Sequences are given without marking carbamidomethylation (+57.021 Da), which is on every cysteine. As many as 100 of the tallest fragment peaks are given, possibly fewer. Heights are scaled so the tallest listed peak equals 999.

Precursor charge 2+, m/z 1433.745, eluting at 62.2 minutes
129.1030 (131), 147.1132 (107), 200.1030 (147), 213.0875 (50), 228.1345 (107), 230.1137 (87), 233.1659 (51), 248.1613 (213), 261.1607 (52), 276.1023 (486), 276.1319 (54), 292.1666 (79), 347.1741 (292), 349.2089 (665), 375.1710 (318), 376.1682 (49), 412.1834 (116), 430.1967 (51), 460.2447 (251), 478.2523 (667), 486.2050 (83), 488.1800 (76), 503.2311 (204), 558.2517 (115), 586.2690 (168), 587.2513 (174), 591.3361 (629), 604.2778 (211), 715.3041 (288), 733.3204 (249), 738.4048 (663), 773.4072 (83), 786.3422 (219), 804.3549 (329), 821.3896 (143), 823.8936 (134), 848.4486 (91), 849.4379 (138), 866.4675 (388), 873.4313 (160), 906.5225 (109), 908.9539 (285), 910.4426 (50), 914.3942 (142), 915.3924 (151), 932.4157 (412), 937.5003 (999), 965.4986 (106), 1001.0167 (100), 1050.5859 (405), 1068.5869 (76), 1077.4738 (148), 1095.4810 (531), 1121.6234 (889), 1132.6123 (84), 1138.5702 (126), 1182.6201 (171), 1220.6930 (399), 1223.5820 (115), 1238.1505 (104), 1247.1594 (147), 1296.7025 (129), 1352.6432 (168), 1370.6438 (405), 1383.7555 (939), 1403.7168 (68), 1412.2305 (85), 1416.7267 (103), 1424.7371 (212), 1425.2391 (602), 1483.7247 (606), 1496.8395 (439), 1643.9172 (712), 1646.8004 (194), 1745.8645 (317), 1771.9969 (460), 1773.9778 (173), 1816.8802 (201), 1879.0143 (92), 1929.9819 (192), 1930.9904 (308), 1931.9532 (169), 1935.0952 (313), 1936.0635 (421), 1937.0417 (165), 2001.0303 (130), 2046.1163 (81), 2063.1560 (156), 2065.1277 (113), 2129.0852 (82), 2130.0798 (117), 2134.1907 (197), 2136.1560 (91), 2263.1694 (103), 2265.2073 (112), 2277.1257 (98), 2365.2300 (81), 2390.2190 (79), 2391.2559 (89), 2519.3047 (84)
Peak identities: 129.1030 [y1-18]; 147.1132 [y1]; 200.1030 [AQ internal]; 228.1345 [VQ internal]; 230.1137 [QT internal]; 233.1659 [FI-28 internal]; 248.1613 [y2]; 261.1607 [FI internal]; 276.1023 [b3]; 292.1666 [YK internal]; 347.1741 [a4]; 349.2089 [y3]; 375.1710 [b4]; 430.1967 [QTEA internal]; 460.2447 [y4-18]; 478.2523 [y4]; 486.2050 [b5-17]; 503.2311 [b5]; 586.2690 [b6-18]; 587.2513 [b6-17]; 591.3361 [y5]; 604.2778 [b6]; 715.3041 [b7-18]; 733.3204 [b7]; 738.4048 [y6]; 786.3422 [b8-18]; 804.3549 [b8]; 823.8936 [b14(2+)]; 848.4486 [y7-18]; 849.4379 [y7-17]; 866.4675 [y7]; 873.4313 [b15(2+)]; 908.9539 [b16(2+)]; 915.3924 [b9-17]; 932.4157 [b9]; 937.5003 [y8]; 965.4986 [b17(2+)]; 1001.0167 [b18(2+)]; 1050.5859 [y9]; 1077.4738 [b10-18]; 1095.4810 [b10]; 1121.6234 [y10]; 1138.5702 [b20(2+)]; 1182.6201 [y20(2+)]; 1220.6930 [y11]; 1223.5820 [b11]; 1238.1505 [y21-17(2+)]; 1352.6432 [b12-18]; 1370.6438 [b12]; 1383.7555 [y12]; 1424.7371 [precursor-18(2+)]; 1425.2391 [precursor-17(2+)]; 1483.7247 [b13]; 1496.8395 [y13]; 1643.9172 [y14]; 1646.8004 [b14]; 1745.8645 [b15]; 1771.9969 [y15]; 1929.9819 [b17]; 1930.9904 [b17 iso1]; 2001.0303 [b18]; 2046.1163 [y17-17]; 2129.0852 [b19]; 2130.0798 [b19 iso1]
Assignment: SGMVQTEAQYKFIYVAIAQFIETTK
P(correct): 0.99
Also possible: none close
PTMs: none
Elemental formula: C132H204N30O39S
Explained intensity: 81%
Source protein: Tyrosine-protein phosphatase non-receptor type 6 (PTPN6, P29350)
Species: Homo sapiens
Neutral mass: 2865.475 Da
Order taken from the database: S1-M3

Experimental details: The sample was sourced from Homo sapiens. Proteins were digested with trypsin. Note that fragmentation was by HCD.